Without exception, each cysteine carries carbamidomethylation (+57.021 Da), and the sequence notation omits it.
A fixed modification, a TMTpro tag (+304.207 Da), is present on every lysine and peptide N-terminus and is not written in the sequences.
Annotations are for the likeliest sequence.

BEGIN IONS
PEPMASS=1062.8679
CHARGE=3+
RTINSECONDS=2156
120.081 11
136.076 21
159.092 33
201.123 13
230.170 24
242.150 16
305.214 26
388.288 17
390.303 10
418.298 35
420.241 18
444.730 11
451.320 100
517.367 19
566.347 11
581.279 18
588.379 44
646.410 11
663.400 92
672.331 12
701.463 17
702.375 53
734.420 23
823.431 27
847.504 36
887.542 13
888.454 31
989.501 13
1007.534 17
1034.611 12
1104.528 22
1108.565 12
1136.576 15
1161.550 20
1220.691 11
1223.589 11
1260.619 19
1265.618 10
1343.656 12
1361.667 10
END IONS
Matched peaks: 451.320 -> y1 +K, 566.347 -> y2 +D, 663.400 -> y3 +P, 823.431 -> y4 +C, 1108.565 -> y7 +GDL, 1223.589 -> y8 +D, 420.241 -> b1 +D, 702.375 -> b4 +GPQ, 888.454 -> b5 +W, 989.501 -> b6 +T, 1104.528 -> b7 +D, 1161.550 -> b8 +G, 1260.619 -> b9 +V, 1361.667 -> b10 +T, 1343.656 -> b10-H2O, 201.123 -> int. VT, 242.150 -> int. LQ, 136.076 -> immonium Y, 159.092 -> immonium W, 305.214 -> intact tag
Top hit: DGPQWTDGVTVLQYVDGDLCPDK (99%)
Calculated mass: 3185.5836 Da | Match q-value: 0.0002 | Observed mass: 3185.582 Da

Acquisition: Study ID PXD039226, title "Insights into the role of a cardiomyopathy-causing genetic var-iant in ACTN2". Sample organism: Mus musculus. Proteins were proteolysed with trypsin. Measurements were performed with Q Exactive HF as the instrument.